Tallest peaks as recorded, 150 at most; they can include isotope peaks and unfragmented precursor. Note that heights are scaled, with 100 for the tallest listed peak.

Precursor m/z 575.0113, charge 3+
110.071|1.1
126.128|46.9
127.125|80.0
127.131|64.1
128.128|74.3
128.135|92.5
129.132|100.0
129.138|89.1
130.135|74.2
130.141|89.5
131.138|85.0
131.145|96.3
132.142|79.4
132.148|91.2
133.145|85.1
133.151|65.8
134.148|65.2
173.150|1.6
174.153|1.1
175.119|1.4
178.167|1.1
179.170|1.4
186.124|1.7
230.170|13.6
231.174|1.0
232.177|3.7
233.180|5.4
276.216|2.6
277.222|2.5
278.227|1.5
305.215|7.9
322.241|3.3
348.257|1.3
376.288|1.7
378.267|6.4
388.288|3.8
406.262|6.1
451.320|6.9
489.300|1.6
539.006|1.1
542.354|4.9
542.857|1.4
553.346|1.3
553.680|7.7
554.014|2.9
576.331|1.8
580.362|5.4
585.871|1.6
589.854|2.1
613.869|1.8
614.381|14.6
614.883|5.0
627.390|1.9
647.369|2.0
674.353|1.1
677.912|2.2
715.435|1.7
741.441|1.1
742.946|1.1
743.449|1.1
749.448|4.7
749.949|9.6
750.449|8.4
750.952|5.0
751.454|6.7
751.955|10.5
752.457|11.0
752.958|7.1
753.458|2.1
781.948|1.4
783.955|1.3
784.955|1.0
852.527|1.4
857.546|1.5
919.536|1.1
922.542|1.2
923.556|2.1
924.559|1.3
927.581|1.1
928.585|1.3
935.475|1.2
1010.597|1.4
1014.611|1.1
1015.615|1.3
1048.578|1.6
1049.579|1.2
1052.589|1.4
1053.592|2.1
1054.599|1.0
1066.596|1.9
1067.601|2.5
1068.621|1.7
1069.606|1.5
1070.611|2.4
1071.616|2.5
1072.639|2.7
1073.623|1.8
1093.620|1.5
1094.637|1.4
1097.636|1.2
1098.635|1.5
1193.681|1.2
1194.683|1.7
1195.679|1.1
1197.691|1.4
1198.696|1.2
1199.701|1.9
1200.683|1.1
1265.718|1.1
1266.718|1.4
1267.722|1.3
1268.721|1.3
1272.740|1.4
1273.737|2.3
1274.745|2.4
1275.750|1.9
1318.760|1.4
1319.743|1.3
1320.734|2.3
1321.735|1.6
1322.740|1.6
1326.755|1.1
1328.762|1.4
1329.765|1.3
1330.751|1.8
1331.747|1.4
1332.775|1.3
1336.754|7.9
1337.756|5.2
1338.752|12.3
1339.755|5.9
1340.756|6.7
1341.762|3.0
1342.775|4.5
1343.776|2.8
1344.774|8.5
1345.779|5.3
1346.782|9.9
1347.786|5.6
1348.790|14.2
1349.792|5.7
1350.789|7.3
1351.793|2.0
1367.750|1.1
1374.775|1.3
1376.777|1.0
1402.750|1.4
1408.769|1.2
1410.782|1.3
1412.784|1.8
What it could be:
1) [+304.2071]-TM[+15.9949]SAK[+304.2071]EK[+304.2071] [probable, 90%]
Chemical formula: C56[13C]21H134N12[15N]6O22S
Calculated mass: 1722.0167 Da
Error: -2.7 ppm
Share of listed intensity explained: 79%
Cleavages seen: 5 of 6
Observed mass: 1722.012 Da
Order taken from the database: A4-K5
Fragment assignments: 451.320 -> y1+; 580.362 -> y2+; 542.354 -> y4++; 585.871 -> y5++; 406.262 -> b1+; 489.300 -> b2-CH4SO+; 576.331 -> b3-CH4SO+; 647.369 -> b4-CH4SO+; 378.267 -> a1+; 553.680 -> prec-CH4SO+++; 305.215 -> whole tag; 126.128 -> reporter ion; 127.125 -> reporter ion; 127.131 -> reporter ion; 128.128 -> reporter ion; 128.135 -> reporter ion; 129.132 -> reporter ion; 129.138 -> reporter ion; 130.135 -> reporter ion; 130.141 -> reporter ion; 131.138 -> reporter ion; 131.145 -> reporter ion; 132.142 -> reporter ion; 132.148 -> reporter ion; 133.145 -> reporter ion; 133.151 -> reporter ion; 134.148 -> reporter ion; 542.857 -> y4++ isotope; 554.014 -> prec-CH4SO+++ isotope

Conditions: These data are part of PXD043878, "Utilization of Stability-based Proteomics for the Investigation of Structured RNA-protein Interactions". The specimen is from Homo sapiens. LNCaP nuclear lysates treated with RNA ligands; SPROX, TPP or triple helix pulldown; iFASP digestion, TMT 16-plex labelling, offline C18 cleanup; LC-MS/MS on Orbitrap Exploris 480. Conditions of this sample: strain: LNCaP; material: nuclear lysate. Digestion was done with trypsin. These are HCD spectra acquired on Orbitrap Exploris 480.